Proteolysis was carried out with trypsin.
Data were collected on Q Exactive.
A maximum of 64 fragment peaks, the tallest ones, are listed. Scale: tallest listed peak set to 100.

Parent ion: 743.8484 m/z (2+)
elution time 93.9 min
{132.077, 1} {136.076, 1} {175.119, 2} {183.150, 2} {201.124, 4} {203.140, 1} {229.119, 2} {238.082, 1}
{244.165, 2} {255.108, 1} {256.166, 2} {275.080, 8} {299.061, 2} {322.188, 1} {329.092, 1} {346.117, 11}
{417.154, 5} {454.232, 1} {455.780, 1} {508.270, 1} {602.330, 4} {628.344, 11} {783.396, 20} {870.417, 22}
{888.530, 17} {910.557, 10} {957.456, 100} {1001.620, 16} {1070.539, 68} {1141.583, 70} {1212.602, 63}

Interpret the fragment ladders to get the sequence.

Converting the precursor at m/z 743.8484 (2+) to neutral mass gives 1485.682 Da.

From the C-terminus, the y series, with water plus one proton (19.018) as its origin:
y1 175.119: +156.101 = R
y2 322.188: +147.069 = F
y3 508.270: +186.082 = W
y? 783.396: +275.126 = a gap consistent with F + Q, or K + M(+15.99)
y? 870.417: +87.021 = S
y? 957.456: +87.039 = S
y? 1070.539: +113.083 = L/I
y? 1141.583: +71.044 = A
y? 1212.602: +71.019 = A
Step from the last y ion to MH+: 274.09 = a gap consistent with C(+57.02) + N

Beginning at a proton (1.007), read the b ions from the N-terminus:
b2 275.080: +274.073 = a gap consistent with C(+57.02) + N
b3 346.117: +71.037 = A
b4 417.154: +71.037 = A

These steps get as far as [gap 274.073]AALSS[gap 275.126]WFR, leaving the gaps open. Mass does not tell L from I, so L stands for either.

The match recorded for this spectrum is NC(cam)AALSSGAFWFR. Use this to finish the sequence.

- NC(cam): calculated 274.074, observed 274.073
- GAF: calculated 275.127, observed 275.126
Peptide mass: 1485.682 Da (calculated).

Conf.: near certain
Interpreted peaks: y1 at 175.119 | y2 at 322.188 | y3 at 508.270 | y6 at 783.396 | y7 at 870.417 | y8 at 957.456 | y9 at 1070.539 | y10 at 1141.583 | y11 at 1212.602 | b2 at 275.080 | b3 at 346.117 | b4 at 417.154 | b3-17 at 329.092 | int(LS) at 201.124 | int(AAL) at 256.166